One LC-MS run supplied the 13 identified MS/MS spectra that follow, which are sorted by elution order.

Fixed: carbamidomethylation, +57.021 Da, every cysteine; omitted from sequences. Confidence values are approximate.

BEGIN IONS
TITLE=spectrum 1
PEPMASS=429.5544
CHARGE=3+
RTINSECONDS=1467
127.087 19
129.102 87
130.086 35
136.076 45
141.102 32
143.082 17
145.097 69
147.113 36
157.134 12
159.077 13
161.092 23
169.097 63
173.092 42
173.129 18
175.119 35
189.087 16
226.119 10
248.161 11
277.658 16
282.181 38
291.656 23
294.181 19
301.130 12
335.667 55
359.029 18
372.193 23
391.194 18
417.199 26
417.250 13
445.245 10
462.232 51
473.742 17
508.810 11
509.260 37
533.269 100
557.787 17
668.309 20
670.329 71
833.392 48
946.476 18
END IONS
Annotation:
ion	m/z
y1	175.119
y3	391.194
y4	462.232
y5	533.269
y6	670.329
y6(2+)	335.667
y7	833.392
y7(2+)	417.199
y8	946.476
y8(2+)	473.742
y9(2+)	509.260
y10(2+)	557.787
y10(3+)	372.193
b2	173.092
a2	145.097
int(PA-CO)	141.102
int(AA)	143.082
int(AS)	159.077
int(PA)	169.097
int(PAL)	282.181
int(YH)	301.130
int(PALY)	445.245
immonium Y	136.076
Best hit: ATPALYHAASER, secure
Mods: none; Order not fixed by the main ion series: A1-T2, S10-E11

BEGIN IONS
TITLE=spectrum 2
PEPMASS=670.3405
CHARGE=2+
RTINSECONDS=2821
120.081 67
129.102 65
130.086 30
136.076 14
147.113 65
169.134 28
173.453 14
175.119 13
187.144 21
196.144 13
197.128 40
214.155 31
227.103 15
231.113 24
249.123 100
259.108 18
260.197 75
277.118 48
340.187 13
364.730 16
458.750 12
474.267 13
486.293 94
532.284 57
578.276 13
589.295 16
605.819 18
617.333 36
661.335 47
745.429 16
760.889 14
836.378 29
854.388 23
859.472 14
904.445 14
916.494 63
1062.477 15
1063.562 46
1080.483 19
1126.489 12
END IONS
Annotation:
ion	m/z
y1	147.113
y2	260.197
y4	486.293
y5	617.333
y6	745.429
y7	859.472
y8	916.494
y8(2+)	458.750
y9	1063.562
y9(2+)	532.284
y10(2+)	605.819
b2	277.118
b7	854.388
b9	1080.483
y1-H2O	129.102
y1-NH3	130.086
b2-H2O	259.108
b7-H2O	836.378
b9-H2O	1062.477
a2	249.123
p-H2O(2+)	661.335
int(PE)	227.103
int(PEL)	340.187
immonium F	120.081
Best hit: EFFGNKMPELK, secure
Mods: none; Order not fixed by the main ion series: P8-E9

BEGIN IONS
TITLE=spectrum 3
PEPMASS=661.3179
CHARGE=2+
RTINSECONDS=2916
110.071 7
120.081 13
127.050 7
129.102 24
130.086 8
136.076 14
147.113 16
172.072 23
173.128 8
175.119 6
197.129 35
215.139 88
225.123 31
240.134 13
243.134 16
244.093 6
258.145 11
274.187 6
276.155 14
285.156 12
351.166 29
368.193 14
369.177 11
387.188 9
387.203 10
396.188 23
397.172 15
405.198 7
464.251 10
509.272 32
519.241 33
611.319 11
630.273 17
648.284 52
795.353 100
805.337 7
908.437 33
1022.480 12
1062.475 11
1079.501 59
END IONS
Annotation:
ion	m/z
y1	147.113
y2	276.155
y3	405.198
y4	519.241
y5	648.284
y6	795.353
y7	908.437
y8	1022.480
y9	1079.501
b2	243.134
y1-H2O	129.102
y1-NH3	130.086
y2-H2O	258.145
y3-H2O	387.188
y5-H2O	630.273
y9-NH3	1062.475
b2-H2O	225.123
b4-H2O	396.188
b4-NH3	397.172
b5-H2O	509.272
a2	215.139
int(GN)	172.072
int(EN)	244.093
int(LGN)	285.156
immonium F	120.081
Best hit: ELGNLFENEEK, secure
Mods: none; Order not fixed by the main ion series: E1-L2

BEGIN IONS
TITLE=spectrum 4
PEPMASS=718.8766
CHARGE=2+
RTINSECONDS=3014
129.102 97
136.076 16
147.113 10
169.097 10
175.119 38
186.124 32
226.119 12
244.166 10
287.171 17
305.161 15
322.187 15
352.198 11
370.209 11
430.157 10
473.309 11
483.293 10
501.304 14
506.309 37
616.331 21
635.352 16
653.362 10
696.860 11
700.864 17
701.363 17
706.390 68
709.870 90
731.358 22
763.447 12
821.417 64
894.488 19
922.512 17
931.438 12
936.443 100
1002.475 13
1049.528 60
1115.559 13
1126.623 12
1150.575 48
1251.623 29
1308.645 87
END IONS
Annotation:
ion	m/z
y1	175.119
y2	322.187
y4	506.309
y5	635.352
y6	706.390
y7	821.417
y8	936.443
y9	1049.528
y10	1150.575
y11	1251.623
y12	1308.645
b2	186.124
b3	287.171
b5	501.304
b6	616.331
b7	731.358
b9	931.438
b10	1002.475
b11	1115.559
y2-NH3	305.161
b2-NH3	169.097
b4-H2O	370.209
b5-H2O	483.293
a5	473.309
p-H2O(2+)	709.870
Best hit: KGTTLDDAEAIFR, secure
Mods: none; Order not fixed by the main ion series: none

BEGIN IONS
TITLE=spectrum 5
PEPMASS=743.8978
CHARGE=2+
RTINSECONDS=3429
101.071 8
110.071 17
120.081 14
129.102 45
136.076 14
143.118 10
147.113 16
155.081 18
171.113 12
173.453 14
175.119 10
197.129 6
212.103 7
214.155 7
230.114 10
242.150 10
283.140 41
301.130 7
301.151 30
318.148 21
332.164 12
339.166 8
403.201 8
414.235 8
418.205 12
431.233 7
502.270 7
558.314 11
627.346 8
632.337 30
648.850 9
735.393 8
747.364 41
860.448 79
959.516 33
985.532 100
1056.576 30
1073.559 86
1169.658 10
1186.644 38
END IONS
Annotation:
ion	m/z
y3	418.205
y5	632.337
y6	747.364
y7	860.448
y8	959.516
y9	1073.559
y10	1186.644
b3	301.151
b4	414.235
b6	627.346
y11-H2O(2+)	648.850
b2-H2O	155.081
b3-H2O	283.140
int(TQ-H2O)	212.103
int(QI-CO)	214.155
int(TQ)	230.114
int(QI)	242.150
immonium Q	101.071
Best hit: ATQINVLDTLRNE, secure
Mods: none; Order not fixed by the main ion series: A1-Q3, T9-L10, R11-E13

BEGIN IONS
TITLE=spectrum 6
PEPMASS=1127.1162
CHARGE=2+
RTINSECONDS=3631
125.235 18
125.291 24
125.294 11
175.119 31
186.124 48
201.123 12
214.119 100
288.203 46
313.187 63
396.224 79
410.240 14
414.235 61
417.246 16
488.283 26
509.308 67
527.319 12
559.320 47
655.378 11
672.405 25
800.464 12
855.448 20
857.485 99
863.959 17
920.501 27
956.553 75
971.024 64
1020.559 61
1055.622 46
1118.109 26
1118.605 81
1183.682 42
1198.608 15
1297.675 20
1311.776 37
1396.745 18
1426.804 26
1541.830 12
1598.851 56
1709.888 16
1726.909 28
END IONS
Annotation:
ion	m/z
y1	175.119
y2	288.203
y3	417.246
y4	488.283
y5	559.320
y6	672.405
y7	800.464
y8	857.485
y9	956.553
y10	1055.622
y11	1183.682
y12	1311.776
y13	1426.804
y14	1541.830
y15	1598.851
y16	1726.909
y16(2+)	863.959
y17(2+)	920.501
y18(2+)	971.024
y19(2+)	1020.559
b2	214.119
b3	313.187
b4	414.235
b5	527.319
b6	655.378
b11	1198.608
b12	1297.675
b13	1396.745
y16-NH3	1709.888
y16-NH3(2+)	855.448
b4-H2O	396.224
b5-H2O	509.308
a2	186.124
p-H2O(2+)	1118.109
p-NH3(2+)	1118.605
int(VT)	201.123
Best hit: NVVTIQGDDKQVVGQIAAEIR, secure
Mods: none; Order not fixed by the main ion series: N1-V2

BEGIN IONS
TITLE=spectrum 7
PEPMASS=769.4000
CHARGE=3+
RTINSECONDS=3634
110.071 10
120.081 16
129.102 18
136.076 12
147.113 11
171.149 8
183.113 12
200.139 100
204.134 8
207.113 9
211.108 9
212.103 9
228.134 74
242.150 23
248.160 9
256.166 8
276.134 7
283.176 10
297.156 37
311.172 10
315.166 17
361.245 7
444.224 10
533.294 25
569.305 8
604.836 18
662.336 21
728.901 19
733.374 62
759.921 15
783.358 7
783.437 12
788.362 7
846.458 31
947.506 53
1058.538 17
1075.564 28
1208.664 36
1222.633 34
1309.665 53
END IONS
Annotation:
ion	m/z
y1	147.113
y2	204.134
y5	569.305
y7	783.437
y12	1208.664
y12(2+)	604.836
y16(2+)	759.921
b2	242.150
b7	788.362
y1-H2O	129.102
immonium H	110.071
Best hit: LQLSDCAPGGVPSAAVTILHDGK, probable
Mods: only the fixed ones; Order not fixed by the main ion series: L1-Q2, L3-A7, P8-V11, P12-V16, T17-I18, L19-D21
Looks chimeric with: NLSFQTIAEGDLTK, 2+, precursor 768.90. Ions: b2 228.134, y2 248.160, b3 315.166, y3 361.245, y5 533.294, y6 662.336, y7 733.374, y8 846.458, y9 947.506, y10 1075.564, y11 1222.633, y12 1309.665

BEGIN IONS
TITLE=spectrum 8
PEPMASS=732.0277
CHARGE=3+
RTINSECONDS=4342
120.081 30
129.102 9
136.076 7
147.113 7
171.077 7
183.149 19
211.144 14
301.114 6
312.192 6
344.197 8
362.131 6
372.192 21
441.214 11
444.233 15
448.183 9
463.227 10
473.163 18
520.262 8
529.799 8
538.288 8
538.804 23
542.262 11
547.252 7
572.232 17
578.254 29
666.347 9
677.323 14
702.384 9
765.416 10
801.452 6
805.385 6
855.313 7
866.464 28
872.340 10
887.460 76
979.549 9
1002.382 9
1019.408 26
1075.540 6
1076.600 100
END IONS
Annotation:
ion	m/z
y1	147.113
y4	538.288
y5	666.347
y6	765.416
y7	866.464
y8	979.549
y9	1076.600
y9(2+)	538.804
b4	473.163
b5	572.232
b8	872.340
b9	1019.408
y1-H2O	129.102
y9-H2O(2+)	529.799
b8-NH3	855.313
b9-NH3	1002.382
int(PL-CO)	183.149
int(PL)	211.144
int(GEN)	301.114
int(PLT)	312.192
int(FVP)	344.197
int(GENF)	448.183
int(PLTVQY)	702.384
immonium F	120.081
immonium Y	136.076
Best hit: DDNQVGENFVPLTVQYVEK, secure
Mods: none; Order not fixed by the main ion series: D1-Q4, G6-N8, Y16-E18

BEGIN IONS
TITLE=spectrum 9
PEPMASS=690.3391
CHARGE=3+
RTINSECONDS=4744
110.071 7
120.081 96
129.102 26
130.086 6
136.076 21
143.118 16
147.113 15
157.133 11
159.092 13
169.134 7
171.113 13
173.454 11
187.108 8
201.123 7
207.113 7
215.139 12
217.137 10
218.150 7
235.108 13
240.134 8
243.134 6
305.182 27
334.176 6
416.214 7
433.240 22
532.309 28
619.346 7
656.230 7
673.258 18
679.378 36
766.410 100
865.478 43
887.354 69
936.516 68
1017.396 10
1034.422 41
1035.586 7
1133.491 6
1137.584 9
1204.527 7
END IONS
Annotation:
ion	m/z
y1	147.113
y2	218.150
y3	305.182
y4	433.240
y5	532.309
y6	679.378
y7	766.410
y8	865.478
y9	936.516
y10	1035.586
b6	673.258
b8	887.354
b9	1034.422
b10	1133.491
b11	1204.527
y1-H2O	129.102
y1-NH3	130.086
y2-NH3	201.123
y4-NH3	416.214
b6-NH3	656.230
b9-NH3	1017.396
int(VA-CO)	143.118
int(VA)	171.113
int(VS)	187.108
int(SF-CO)	207.113
int(SF)	235.108
int(VSF)	334.176
immonium F	120.081
immonium W	159.092
Best hit: WGAENDVDFVAVSFVQSAK, secure
Mods: none; Order not fixed by the main ion series: W1-D6, V7-D8

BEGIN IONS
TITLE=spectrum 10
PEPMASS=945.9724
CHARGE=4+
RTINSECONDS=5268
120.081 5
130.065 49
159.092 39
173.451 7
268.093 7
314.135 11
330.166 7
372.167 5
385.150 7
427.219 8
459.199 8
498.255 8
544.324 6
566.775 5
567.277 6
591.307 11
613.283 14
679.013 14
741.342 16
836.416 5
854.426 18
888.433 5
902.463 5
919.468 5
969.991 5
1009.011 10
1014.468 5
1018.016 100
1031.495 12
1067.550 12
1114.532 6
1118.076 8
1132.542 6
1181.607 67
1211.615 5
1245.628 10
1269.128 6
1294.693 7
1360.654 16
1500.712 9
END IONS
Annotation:
ion	m/z
y4	544.324
y10	1181.607
y10(2+)	591.307
y11	1294.693
y18(2+)	1018.016
y18(3+)	679.013
y19(2+)	1067.550
y20(2+)	1118.076
b3	372.167
b4	459.199
b9	1031.495
b10	1132.542
b11	1245.628
b12	1360.654
y18-H2O(2+)	1009.011
b9-NH3	1014.468
b10-H2O	1114.532
int(PTD)	314.135
int(TID)	330.166
int(PTDL)	427.219
int(PTDLA)	498.255
int(PTDLAD)	613.283
immonium F	120.081
immonium W	159.092
Best hit: WGQSPFTNITIDWTVPTDLADQIPTSSQHHLFK, probable
Mods: none; Order not fixed by the main ion series: W1-Q3, P5-I9, P16-Q22, P24-H29, H30-K33

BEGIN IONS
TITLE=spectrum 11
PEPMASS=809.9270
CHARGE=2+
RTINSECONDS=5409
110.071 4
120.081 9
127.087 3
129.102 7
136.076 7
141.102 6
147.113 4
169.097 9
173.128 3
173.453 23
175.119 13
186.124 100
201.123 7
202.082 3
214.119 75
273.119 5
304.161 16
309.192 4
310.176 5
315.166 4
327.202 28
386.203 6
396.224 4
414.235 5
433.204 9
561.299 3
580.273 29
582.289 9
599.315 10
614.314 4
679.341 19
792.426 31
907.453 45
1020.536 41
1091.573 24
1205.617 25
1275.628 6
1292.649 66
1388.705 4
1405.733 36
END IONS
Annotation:
ion	m/z
y1	175.119
y2	304.161
y3	433.204
y4	580.273
y5	679.341
y6	792.426
y7	907.453
y8	1020.536
y9	1091.573
y10	1205.617
y11	1292.649
y12	1405.733
b2	214.119
b3	327.202
b4	414.235
b6	599.315
y11-NH3	1275.628
y12-NH3	1388.705
b3-H2O	309.192
b3-NH3	310.176
b4-H2O	396.224
b6-NH3	582.289
a2	186.124
int(LS-CO)	173.128
int(LS)	201.123
int(SN)	202.082
int(SNA)	273.119
int(LSN)	315.166
int(LSNA)	386.203
immonium F	120.081
Best hit: NVLSNALDLVFEER, secure
Mods: none; Order not fixed by the main ion series: N1-V2

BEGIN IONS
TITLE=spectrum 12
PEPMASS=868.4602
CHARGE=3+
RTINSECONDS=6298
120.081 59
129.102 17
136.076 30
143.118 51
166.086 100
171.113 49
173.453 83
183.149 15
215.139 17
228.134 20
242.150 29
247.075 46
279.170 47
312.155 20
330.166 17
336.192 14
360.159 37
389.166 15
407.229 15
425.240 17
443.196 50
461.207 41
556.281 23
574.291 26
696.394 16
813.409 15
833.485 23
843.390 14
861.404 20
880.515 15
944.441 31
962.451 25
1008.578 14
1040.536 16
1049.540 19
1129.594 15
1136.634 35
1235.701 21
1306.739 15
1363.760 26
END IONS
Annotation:
ion	m/z
y1	166.086
y2	279.170
y3	336.192
y4	407.229
b2	247.075
b3	360.159
b4	461.207
b5	574.291
b8	861.404
b9	962.451
b19(2+)	1049.540
b4-H2O	443.196
b5-H2O	556.281
b8-H2O	843.390
b9-H2O	944.441
b19-H2O(2+)	1040.536
int(VA-CO)	143.118
int(VA)	171.113
int(LT)	215.139
int(QV)	228.134
int(AGL)	242.150
int(DLT-H2O)	312.155
int(DLT)	330.166
int(SEAT)	389.166
int(PILEDK)	696.394
immonium F	120.081
Best hit: MDLTLSEATPILEDKIAQQVAGLF, probable
Mods: none; Order not fixed by the main ion series: M1-D2, S6-A8, P10-Q19

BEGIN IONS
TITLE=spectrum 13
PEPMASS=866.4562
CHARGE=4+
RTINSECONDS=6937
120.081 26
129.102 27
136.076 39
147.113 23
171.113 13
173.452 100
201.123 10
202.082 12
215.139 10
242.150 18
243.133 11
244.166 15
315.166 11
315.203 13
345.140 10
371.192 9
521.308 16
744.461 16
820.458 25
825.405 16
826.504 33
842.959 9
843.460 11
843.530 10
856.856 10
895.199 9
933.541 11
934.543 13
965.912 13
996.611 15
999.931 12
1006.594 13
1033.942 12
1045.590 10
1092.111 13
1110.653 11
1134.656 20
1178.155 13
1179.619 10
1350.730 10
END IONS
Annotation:
ion	m/z
y1	147.113
y7	744.461
y8	843.530
y9	1006.594
y11	1134.656
y13	1350.730
b2	242.150
b3	371.192
y1-H2O	129.102
y8-NH3	826.504
int(TQD)	345.140
immonium F	120.081
immonium Y	136.076
Best hit: LQEVTGRPFVTAGDLVEATQDTGAYVQISGVLK, probable
Mods: none; Order not fixed by the main ion series: L1-Q2, V4-Q20, D21-T22, G23-A24, Q27-L32

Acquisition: The study's record names Sulfurospirillum multivorans and Sulfurospirillum cavolei NBRC 109482. Recorded for this sample: material: cells; extract: crude extract, short SDS gel cleanup. Proteins were proteolysed with trypsin. Note that the data were acquired on Orbitrap Fusion with HCD fragmentation.